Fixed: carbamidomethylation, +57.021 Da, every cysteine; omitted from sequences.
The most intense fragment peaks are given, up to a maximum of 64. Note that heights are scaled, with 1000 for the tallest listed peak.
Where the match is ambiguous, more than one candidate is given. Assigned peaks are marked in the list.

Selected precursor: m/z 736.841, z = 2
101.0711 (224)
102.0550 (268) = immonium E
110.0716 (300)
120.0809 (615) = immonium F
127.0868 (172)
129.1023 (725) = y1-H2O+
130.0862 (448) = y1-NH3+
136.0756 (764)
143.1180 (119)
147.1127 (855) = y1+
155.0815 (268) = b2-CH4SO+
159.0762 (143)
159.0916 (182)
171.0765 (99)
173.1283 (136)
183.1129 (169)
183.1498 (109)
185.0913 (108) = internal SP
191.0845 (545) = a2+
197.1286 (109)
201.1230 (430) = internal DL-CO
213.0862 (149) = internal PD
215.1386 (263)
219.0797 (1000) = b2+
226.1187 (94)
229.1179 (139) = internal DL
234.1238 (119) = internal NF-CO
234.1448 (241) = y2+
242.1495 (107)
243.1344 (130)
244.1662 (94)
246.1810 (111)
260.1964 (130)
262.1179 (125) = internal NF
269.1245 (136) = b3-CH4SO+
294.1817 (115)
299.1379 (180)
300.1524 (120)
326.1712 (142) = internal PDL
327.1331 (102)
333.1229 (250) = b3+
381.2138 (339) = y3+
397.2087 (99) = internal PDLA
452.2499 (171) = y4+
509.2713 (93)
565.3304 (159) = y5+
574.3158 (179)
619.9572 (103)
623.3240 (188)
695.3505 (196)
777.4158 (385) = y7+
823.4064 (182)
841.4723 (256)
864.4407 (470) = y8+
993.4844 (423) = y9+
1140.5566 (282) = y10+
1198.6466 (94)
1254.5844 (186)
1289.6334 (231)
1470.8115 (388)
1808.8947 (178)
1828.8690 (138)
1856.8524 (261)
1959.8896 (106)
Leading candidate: M(+15.99)ANFESPDLAFSK - 0.99
Calculated mass: 1471.6653 Da
Explained intensity: 57%
Backbone bonds with an ion: 10 of 12
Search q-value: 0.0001
From protein: (S)-2-hydroxy-acid oxidase (hao1, A4FVH7)
Taxon: Danio rerio

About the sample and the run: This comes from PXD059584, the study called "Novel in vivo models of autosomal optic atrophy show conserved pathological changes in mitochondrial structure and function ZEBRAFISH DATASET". This sample is of Danio rerio origin. The peptides come from proteins digested with trypsin. Data were collected on Q Exactive. The software merged each recognised isotope cluster into one peak at charge 1.